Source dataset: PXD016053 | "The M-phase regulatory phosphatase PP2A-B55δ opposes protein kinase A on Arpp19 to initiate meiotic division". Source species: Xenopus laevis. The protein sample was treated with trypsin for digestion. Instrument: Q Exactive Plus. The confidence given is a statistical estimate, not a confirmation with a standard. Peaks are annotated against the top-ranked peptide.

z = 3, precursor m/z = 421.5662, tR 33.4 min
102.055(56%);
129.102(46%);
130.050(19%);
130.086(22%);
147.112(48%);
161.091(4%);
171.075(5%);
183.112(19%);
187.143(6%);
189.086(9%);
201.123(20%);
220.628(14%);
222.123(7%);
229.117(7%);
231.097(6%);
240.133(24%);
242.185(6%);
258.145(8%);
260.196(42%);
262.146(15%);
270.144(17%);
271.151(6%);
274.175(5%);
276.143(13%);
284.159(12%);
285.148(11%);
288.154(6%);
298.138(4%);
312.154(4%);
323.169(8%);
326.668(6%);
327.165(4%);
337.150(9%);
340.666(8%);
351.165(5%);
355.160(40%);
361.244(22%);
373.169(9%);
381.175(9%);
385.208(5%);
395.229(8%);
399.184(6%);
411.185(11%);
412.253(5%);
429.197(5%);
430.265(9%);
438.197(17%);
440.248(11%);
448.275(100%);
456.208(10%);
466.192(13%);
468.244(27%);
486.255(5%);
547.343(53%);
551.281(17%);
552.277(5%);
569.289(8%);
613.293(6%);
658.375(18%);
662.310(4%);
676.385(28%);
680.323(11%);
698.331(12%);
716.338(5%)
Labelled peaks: 147.11 y1 +K, 260.20 y2 +L, 361.24 y3 +T, 448.28 y4 +S, 547.34 y5 +V, 274.18 y5++, 676.39 y6 +E, 258.15 b2 +EK, 373.17 b3 +D, 486.26 b4 +L, 716.34 b6 +TE, 129.10 y1-H2O, 130.09 y1-NH3, 242.19 y2-H2O, 430.27 y4-H2O, 658.38 y6-H2O, 240.13 b2-H2O, 355.16 b3-H2O, 468.24 b4-H2O, 569.29 b5-H2O, 285.15 b5-H2O++, 698.33 b6-H2O, 102.06 a1, 161.09 ST-CO internal, 171.08 ST-H2O internal, 189.09 ST internal, 201.12 DL-CO internal, 229.12 DL internal, 231.10 TE internal, 270.14 VST-H2O internal, 288.15 VST internal
Best hit: EKDLTEVSTLK - 99%
Mods: none
Elemental formula: C54H95N13O21
Monoisotopic mass: 1261.6765 Da
Error: +0.2 ppm
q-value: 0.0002
Source protein: DCC-interacting protein 13-beta (appl2.L, Q642Q2)
Protein positions: 120-130
Species: Xenopus laevis
Order not fixed by the main ion series: E1-K2